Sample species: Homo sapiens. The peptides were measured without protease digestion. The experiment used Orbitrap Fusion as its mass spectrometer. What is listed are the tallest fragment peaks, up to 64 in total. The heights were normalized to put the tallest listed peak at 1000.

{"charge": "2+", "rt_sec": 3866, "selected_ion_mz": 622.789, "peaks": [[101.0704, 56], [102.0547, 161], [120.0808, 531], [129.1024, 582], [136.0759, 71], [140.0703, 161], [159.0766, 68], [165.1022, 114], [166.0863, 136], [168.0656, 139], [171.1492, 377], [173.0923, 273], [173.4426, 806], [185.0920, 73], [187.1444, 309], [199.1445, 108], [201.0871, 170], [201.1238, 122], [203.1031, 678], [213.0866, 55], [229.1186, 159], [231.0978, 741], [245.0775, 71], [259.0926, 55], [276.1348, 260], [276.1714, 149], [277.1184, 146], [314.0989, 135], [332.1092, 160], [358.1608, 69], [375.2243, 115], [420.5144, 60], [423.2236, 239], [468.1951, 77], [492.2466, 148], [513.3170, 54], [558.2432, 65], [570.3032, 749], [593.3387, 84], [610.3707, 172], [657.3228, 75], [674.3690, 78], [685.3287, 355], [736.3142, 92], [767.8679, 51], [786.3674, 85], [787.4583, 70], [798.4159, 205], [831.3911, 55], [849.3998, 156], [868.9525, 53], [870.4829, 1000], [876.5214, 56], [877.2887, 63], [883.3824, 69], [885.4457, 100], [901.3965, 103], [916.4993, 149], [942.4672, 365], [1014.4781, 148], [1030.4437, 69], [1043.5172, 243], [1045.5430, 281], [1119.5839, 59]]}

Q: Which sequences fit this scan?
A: TELDESFKEF (confidence 99%)

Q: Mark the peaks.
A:
  102.0547 Imm-E
  120.0808 Imm-F
  166.0863 y1
  203.1031 a2
  213.0866 b2-H2O
  231.0978 b2
  277.1184 y2-H2O
  314.0989 int(DES-H2O)
  332.1092 int(DES)
  358.1608 int(ELD)
  423.2236 y3
  492.2466 int(ESFK)
  657.3228 y5
  786.3674 y6
  883.3824 y7-H2O
  901.3965 y7
  1014.4781 y8
Likely co-fragmented peptide: AETGSLDFRTF, charge 2, m/z 622.30; its peaks: b2 201.0871, y4 570.3032, y5 685.3287, y6 798.4159, y7 885.4457, y8 942.4672, y9 1043.5172